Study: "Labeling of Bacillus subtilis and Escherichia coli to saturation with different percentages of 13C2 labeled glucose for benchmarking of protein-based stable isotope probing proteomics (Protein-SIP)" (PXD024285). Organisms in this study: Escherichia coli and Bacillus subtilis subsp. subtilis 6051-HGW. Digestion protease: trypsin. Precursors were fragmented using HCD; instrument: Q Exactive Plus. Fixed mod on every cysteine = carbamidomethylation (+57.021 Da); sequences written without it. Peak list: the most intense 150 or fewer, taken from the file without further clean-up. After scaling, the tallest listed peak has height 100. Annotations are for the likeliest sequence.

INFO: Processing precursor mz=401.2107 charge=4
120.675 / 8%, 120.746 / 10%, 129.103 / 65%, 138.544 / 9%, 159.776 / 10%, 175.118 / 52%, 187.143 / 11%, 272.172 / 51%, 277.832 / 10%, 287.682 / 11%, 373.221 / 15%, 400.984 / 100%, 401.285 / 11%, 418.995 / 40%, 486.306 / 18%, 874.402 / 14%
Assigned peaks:
y1: 175.118
y2: 272.172
y3: 373.221
y4: 486.306
b7: 874.402
Possible identities:
- IKDDCIELELTPR [80%]
- IKDDCLELELTPR [5%]
I/L variants: identical fragment masses.